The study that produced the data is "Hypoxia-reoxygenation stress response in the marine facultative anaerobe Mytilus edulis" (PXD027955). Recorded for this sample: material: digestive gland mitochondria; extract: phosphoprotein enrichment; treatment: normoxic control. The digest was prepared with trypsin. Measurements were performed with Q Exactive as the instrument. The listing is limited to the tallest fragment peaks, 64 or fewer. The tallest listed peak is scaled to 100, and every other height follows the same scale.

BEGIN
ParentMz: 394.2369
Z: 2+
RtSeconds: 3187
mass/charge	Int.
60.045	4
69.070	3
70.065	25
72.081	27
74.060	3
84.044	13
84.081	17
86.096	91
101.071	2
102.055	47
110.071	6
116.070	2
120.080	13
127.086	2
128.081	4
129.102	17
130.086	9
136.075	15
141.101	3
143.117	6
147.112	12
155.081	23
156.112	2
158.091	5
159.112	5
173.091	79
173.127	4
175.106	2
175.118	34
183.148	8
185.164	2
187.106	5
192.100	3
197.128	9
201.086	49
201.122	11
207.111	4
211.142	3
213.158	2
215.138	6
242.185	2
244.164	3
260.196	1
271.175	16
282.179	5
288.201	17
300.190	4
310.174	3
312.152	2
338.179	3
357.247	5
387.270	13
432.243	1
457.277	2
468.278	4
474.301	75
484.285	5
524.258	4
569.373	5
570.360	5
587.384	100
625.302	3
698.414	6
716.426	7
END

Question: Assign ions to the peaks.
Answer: y(1) 175.118 | y(2) 288.201 | y(3) 387.270 | y(4) 474.301 | y(5) 587.384 | y(6) 716.426 | b(2) 201.086 | y(1)-NH3 158.091 | y(2)-NH3 271.175 | y(4)-NH3 457.277 | y(5)-H2O 569.373 | y(5)-NH3 570.360 | y(6)-H2O 698.414 | a(2) 173.091 | internal SV-CO 159.112 | internal LS-CO 173.127 | internal VL-CO 185.164 | internal SV 187.106 | internal LS 201.122 | internal VL 213.158 | internal LSV-H2O 282.179 | internal LSV 300.190 | immonium S 60.045 | immonium V 72.081 | immonium E-H2O 84.044 | immonium L/I 86.096 | immonium E 102.055

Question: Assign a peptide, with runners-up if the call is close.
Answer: {"AELSVLR": "99%"}

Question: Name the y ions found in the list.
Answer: y1, y2, y3, y4, y5 and y6.